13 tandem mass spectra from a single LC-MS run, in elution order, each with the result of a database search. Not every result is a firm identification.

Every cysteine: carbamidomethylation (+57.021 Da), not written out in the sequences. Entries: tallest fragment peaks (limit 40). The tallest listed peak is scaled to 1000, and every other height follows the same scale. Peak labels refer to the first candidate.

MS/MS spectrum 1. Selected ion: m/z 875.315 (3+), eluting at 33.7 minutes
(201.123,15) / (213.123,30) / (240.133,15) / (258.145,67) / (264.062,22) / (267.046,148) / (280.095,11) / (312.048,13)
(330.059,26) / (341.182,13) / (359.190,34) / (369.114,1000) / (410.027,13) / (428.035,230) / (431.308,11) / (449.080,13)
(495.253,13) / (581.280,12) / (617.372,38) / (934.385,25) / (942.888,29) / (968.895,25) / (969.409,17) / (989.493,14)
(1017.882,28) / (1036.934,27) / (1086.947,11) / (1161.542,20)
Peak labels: 431.308: y3, 617.372: y5, 989.493: y8, 495.253: y8 2+, 1161.542: y10, 581.280: y10 2+, 258.145: b3, 359.190: b4, 240.133: b3-H2O, 341.182: b4-H2O
ID: TGVTS(+79.97)TS(+79.97)DS(+79.97)EEEGDDQEGEKKR
Match probability: 0.25
Not ruled out: TGVTST(+79.97)S(+79.97)DS(+79.97)EEEGDDQEGEKKR - 0.20; TGVTS(+79.97)T(+79.97)S(+79.97)DSEEEGDDQEGEKKR - 0.15; TGVTS(+79.97)T(+79.97)SDS(+79.97)EEEGDDQEGEKKR - 0.15

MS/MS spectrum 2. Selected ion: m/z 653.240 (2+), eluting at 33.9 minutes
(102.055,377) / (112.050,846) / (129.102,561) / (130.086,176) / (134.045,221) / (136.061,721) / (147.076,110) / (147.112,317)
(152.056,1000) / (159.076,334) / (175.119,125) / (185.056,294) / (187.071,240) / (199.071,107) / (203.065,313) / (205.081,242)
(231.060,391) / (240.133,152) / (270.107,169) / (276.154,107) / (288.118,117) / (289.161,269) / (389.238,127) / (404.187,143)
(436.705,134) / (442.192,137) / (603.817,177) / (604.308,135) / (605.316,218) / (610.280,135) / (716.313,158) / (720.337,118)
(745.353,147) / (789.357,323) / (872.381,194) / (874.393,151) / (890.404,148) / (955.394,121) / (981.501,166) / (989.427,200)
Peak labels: 147.112: y1, 276.154: y2, 389.238: y3, 605.316: y5, 720.337: y6, 231.060: b2, 129.102: y1-H2O, 130.086: y1-NH3, 789.357: y7-H3PO4, 890.404: y8-H3PO4, 203.065: a2, 102.055: imm E
ID: DDSTS(+79.97)DSELEK
Match probability: 0.85
Not ruled out: DDST(+79.97)SDSELEK - 0.10

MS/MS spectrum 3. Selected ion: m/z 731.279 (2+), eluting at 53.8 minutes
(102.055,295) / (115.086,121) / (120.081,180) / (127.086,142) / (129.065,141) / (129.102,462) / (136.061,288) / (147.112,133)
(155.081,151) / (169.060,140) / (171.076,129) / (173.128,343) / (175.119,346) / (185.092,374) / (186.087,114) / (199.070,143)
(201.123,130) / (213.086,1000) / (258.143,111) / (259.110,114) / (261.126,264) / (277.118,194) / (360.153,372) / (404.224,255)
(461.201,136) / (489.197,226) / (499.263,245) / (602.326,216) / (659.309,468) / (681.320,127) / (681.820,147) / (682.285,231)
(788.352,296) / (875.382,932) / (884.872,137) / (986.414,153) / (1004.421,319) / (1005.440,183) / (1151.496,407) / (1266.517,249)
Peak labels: 175.119: y1, 404.224: y3, 213.086: b2, 360.153: b3, 489.197: b4, 659.309: y6-H3PO4, 788.352: y7-H3PO4, 875.382: y8-H3PO4, 1004.421: y9-H3PO4, 1151.496: y10-H3PO4, 1266.517: y11-H3PO4, 185.092: a2, 461.201: a4, 682.285: p-H3PO4 2+, 277.118: internal-FE, 102.055: imm E, 120.081: imm F
ID: PDFESEAS(+79.97)DTQR
Match probability: 0.98

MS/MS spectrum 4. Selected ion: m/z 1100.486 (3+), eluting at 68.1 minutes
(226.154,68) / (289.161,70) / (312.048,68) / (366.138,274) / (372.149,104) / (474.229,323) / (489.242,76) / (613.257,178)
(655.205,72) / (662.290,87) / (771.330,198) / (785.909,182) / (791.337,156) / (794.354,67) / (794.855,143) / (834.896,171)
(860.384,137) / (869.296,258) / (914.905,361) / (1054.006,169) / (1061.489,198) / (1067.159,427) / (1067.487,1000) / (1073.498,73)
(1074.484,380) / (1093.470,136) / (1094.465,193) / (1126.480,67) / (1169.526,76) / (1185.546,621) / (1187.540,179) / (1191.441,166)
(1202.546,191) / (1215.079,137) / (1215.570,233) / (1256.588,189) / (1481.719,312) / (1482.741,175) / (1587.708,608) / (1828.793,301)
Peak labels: 289.161: y2, 489.242: y4, 1185.546: y11, 1256.588: y12, 1481.719: y14, 1054.006: y20 2+, 1215.079: y23 2+, 655.205: b5, 869.296: b7, 1191.441: b10, 1169.526: b21 2+, 771.330: b7-H3PO4, 1093.470: b10-H3PO4, 1067.159: p-H3PO4 3+, 1067.487: p-H3PO4 3+ iso1, 1094.465: b10-H3PO4 iso1, 1215.570: y23 2+ iso1
ID: RSS(+79.97)EDVDGQHPAQEEAPKAPQTSGPEAENR at M+2
Match probability: 0.45
Not ruled out: RS(+79.97)SEDVDGQHPAQEEAPKAPQTSGPEAENR at M+2 - 0.45

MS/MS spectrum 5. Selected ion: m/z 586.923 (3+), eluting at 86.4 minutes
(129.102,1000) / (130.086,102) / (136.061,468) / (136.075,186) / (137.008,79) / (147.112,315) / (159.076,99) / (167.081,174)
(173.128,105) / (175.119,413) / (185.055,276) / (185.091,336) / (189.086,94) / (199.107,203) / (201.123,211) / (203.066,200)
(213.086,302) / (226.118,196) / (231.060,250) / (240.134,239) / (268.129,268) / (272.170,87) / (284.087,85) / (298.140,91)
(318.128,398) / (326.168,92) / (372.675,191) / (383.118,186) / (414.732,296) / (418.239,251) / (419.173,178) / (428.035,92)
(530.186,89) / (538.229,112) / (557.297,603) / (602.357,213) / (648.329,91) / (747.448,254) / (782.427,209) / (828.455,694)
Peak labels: 175.119: y1, 418.239: y3, 602.357: y5, 828.455: y7, 414.732: y7 2+, 557.297: y10 2+, 231.060: b2, 203.066: a2, 298.140: internal-PEA
ID: DDTS(+79.97)FPSTPEAIKDR
Match probability: 0.65
Not ruled out: DDT(+79.97)SFPSTPEAIKDR - 0.25

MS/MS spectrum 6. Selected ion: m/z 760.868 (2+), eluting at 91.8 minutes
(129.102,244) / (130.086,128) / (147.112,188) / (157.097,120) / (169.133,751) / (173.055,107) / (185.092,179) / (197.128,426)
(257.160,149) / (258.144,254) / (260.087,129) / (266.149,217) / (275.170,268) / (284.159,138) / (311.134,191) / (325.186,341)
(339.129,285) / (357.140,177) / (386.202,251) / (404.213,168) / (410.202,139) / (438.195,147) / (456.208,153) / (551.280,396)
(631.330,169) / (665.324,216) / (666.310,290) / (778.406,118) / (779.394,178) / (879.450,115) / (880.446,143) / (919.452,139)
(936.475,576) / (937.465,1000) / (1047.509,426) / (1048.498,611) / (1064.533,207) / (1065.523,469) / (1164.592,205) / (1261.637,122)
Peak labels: 147.112: y1, 275.170: y2, 404.213: y3, 551.280: y4, 666.310: y5, 779.394: y6, 880.446: y7, 937.465: y8, 1065.523: y9, 1164.592: y10, 1261.637: y11, 631.330: y11 2+, 173.055: b2, 260.087: b3, 357.140: b4, 456.208: b5, 129.102: y1-H2O, 130.086: y1-NH3, 257.160: y2-H2O, 258.144: y2-NH3, 386.202: y3-H2O, 919.452: y8-H2O, 1047.509: y9-H2O, 1048.498: y9-NH3, 339.129: b4-H2O, 438.195: b5-H2O, 157.097: internal-SP-CO, 169.133: internal-PV-CO, 185.092: internal-SP, 197.128: internal-PV, 266.149: internal-SPV-H2O, 284.159: internal-SPV, 325.186: internal-PVQ
ID: GDSPVQGTIN(+0.98)FEQK
Match probability: 0.85
Not ruled out: GDSPVQ(+0.98)GTINFEQK - 0.05

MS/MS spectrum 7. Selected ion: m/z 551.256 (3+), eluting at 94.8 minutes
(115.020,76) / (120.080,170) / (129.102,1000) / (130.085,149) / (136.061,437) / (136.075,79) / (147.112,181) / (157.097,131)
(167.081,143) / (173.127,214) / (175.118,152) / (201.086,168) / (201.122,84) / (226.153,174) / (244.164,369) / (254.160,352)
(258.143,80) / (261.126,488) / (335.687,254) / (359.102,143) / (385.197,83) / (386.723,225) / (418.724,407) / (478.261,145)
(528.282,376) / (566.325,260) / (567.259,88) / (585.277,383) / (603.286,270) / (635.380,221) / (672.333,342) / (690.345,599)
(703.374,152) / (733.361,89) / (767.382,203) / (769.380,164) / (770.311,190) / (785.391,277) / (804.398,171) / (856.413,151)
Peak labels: 147.112: y1, 244.164: y2, 770.311: y6, 254.160: b2, 585.277: b5, 785.391: b7, 129.102: y1-H2O, 130.085: y1-NH3, 226.153: y2-H2O, 157.097: y3-H3PO4 2+, 672.333: y6-H3PO4, 769.380: y7-H3PO4, 385.197: y7-H3PO4 2+, 856.413: y8-H3PO4, 767.382: b7-H2O, 120.080: imm F
ID: PRPM(+15.99)SISPPDFS(+79.97)PK
Match probability: 0.70
Not ruled out: PRP(+15.99)MSISPPDFS(+79.97)PK - 0.20; PRPM(+15.99)SIS(+79.97)PPDFSPK - 0.05

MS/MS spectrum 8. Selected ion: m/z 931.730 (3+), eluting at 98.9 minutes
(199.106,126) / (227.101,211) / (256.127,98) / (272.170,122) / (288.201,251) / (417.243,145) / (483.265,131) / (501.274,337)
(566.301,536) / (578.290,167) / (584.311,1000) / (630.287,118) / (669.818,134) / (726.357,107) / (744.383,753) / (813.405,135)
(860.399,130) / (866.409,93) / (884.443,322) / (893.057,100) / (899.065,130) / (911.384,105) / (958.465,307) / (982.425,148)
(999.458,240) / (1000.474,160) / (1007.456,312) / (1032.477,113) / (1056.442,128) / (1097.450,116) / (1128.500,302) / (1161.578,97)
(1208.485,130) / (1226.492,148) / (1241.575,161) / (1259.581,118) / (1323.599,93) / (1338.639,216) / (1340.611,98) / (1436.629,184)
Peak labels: 288.201: y2, 417.243: y3, 744.383: y6, 911.384: y7, 982.425: y8, 1097.450: y9, 1226.492: y10, 1436.629: y12, 1056.442: y18 2+, 501.274: b4, 813.405: y7-H3PO4, 884.443: y8-H3PO4, 999.458: y9-H3PO4, 1128.500: y10-H3PO4, 1208.485: y10-H2O, 1338.639: y12-H3PO4, 669.818: y12-H3PO4 2+, 1007.456: y18-H3PO4 2+, 483.265: b4-H2O, 584.311: b5-H3PO4, 1259.581: b11-H3PO4, 630.287: b11-H3PO4 2+, 899.065: p-H3PO4 3+, 199.106: internal-PT
ID: ERSKT(+79.97)PPSNLS(+79.97)PIEDAS(+79.97)PTEELR
Match probability: 0.70
Not ruled out: ERS(+79.97)KTPPSNLS(+79.97)PIEDAS(+79.97)PTEELR - 0.05; ERSKT(+79.97)PPS(+79.97)NLSPIEDAS(+79.97)PTEELR - 0.05

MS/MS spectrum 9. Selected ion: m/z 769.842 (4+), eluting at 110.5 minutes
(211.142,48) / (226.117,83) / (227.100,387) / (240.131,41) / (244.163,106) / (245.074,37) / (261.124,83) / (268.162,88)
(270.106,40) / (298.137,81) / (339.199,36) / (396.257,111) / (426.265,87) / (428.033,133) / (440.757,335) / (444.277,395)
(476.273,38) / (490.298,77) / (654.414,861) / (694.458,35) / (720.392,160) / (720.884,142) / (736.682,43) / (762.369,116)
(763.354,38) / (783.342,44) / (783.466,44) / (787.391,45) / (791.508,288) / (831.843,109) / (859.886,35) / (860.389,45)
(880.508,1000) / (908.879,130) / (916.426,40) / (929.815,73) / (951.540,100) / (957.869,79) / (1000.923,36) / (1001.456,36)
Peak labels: 444.277: y4, 654.414: y6, 880.508: y8, 440.757: y8 2+, 951.540: y9, 476.273: y9 2+, 929.815: b15 2+, 426.265: y4-H2O, 957.869: b17-H3PO4 2+, 211.142: internal-PL, 227.100: internal-PE, 245.074: internal-DE, 268.162: internal-PGL, 270.106: internal-DPG, 298.137: internal-APE, 339.199: internal-PGLA
ID: AELKKGS(+79.97)S(+79.97)EES(+79.97)LDEDPGLAPEPLPTVK
Match probability: 0.65

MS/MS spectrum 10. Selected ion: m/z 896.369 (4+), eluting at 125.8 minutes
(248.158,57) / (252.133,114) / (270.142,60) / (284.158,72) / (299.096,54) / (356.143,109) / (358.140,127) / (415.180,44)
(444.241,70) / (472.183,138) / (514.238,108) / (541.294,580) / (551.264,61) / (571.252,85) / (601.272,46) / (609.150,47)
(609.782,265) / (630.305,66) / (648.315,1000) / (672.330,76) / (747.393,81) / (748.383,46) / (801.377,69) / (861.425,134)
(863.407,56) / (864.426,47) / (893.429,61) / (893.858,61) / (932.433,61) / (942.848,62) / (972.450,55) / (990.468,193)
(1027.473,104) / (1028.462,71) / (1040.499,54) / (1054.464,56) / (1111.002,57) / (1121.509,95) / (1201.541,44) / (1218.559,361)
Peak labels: 551.264: y5, 648.315: y6, 861.425: y8, 990.468: y9, 1121.509: y10, 1218.559: y11, 609.782: y11 2+, 609.150: b6, 630.305: y6-H2O, 972.450: y9-H2O, 1201.541: y11-NH3, 601.272: y11-NH3 2+, 299.096: b4-H3PO4, 942.848: b17-H3PO4 2+, 252.133: internal-PTA-H2O, 270.142: internal-PTA, 284.158: internal-VPS, 356.143: internal-PEE, 358.140: internal-PME, 415.180: internal-PSTE, 472.183: internal-PMEN, 571.252: internal-PMENV
ID: GGDS(+79.97)PDSS(+79.97)PEEQKS(+79.97)VIEIPTAPMENVPSTESK
Match probability: 0.40
Not ruled out: GGDS(+79.97)PDS(+79.97)S(+79.97)PEEQKSVIEIPTAPMENVPSTESK - 0.25; GGDS(+79.97)PDS(+79.97)SPEEQKS(+79.97)VIEIPTAPMENVPSTESK - 0.10

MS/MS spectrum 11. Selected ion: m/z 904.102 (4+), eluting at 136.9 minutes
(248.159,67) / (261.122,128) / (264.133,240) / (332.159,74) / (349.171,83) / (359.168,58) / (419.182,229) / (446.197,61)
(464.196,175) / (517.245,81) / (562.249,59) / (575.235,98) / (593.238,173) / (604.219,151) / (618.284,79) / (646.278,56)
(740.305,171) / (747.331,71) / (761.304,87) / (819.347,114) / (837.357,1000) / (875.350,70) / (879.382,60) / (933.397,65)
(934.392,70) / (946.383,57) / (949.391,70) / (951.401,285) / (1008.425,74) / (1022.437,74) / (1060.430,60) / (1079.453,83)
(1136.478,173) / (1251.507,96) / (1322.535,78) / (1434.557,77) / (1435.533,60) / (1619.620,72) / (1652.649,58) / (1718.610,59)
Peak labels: 349.171: y3, 464.196: y4, 593.238: y5, 740.305: y6, 837.357: y7, 419.182: y7 2+, 951.401: y8, 1022.437: y9, 1079.453: y10, 1136.478: y11, 1251.507: y12, 1322.535: y13, 446.197: b4, 618.284: b6, 747.331: b7, 933.397: b8, 819.347: y7-H2O, 1434.557: y14-NH3, 1619.620: b15-H2O, 261.122: internal-PY, 332.159: internal-PYA, 359.168: internal-NPF, 562.249: internal-PYATE, 604.219: internal-PFEDD
ID: GQPYATEWSDDESGNPFGGS(+79.97)EAN(+0.98)GGANPFEDDSK
Match probability: 0.85

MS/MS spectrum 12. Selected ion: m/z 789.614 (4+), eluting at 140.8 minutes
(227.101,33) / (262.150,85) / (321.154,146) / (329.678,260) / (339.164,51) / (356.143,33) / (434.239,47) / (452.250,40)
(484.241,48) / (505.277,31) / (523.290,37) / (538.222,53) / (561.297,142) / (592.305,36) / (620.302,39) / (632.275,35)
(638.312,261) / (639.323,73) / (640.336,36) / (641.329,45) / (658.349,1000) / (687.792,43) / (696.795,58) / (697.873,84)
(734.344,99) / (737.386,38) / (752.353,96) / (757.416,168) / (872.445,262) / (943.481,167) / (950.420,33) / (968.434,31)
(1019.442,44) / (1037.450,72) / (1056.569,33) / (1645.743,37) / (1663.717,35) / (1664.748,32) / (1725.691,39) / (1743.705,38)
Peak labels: 262.150: y2, 561.297: y5, 658.349: y6, 329.678: y6 2+, 757.416: y7, 872.445: y8, 943.481: y9, 1056.569: y10, 538.222: b5, 752.353: b7, 968.434: b9, 640.336: y6-H2O, 641.329: y6-NH3, 734.344: b7-H2O, 950.420: b9-H2O, 1037.450: b10-H2O, 632.275: b12-H2O 2+, 696.795: b13-H2O 2+, 1743.705: b16-H2O, 227.101: internal-PE, 339.164: internal-PGPS, 356.143: internal-PEE, 452.250: internal-PGPSL, 484.241: internal-PSLAD
ID: EN(+0.98)GHVTISESPEELGT(+79.97)PGPSLADVPGLESR
Match probability: 0.90

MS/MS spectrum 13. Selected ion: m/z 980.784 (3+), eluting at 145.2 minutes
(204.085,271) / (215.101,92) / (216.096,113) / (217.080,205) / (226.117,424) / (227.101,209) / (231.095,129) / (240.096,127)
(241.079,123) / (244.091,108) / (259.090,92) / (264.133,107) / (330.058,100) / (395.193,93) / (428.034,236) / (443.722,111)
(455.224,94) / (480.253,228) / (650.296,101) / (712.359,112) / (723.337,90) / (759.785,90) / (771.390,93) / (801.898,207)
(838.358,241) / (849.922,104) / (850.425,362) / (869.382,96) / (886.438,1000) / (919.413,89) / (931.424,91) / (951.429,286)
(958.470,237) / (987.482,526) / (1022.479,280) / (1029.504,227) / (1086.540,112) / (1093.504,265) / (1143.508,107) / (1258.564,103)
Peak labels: 480.253: y4, 395.193: y7 2+, 886.438: y8, 443.722: y8 2+, 987.482: y9, 1086.540: y10, 849.922: y16 2+, 1143.508: b11-H3PO4, 455.224: internal-PPPY, 850.425: y16 2+ iso1
ID: NM(+15.99)TS(+79.97)PIADFPAPPPYSAVTPPPDAFSR at M+1
Match probability: 0.45
Not ruled out: NM(+15.99)T(+79.97)SPIADFPAPPPYSAVTPPPDAFSR at M+1 - 0.05

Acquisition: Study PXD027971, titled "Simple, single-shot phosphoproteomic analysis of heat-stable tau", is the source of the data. Species listed for the study: Macaca mulatta and Rattus norvegicus. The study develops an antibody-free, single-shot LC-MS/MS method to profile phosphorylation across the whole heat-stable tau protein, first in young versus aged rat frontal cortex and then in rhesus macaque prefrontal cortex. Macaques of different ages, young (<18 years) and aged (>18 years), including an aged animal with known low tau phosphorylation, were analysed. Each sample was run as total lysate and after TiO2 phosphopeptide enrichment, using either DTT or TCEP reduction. The sample: material: dorsolateral prefrontal cortex; time: 15.5 years of age; age group: young; extract: heat-stable fraction, TiO2 phosphopeptide enrichment. Proteolysis was carried out with trypsin. Measurements were performed with Q Exactive as the instrument.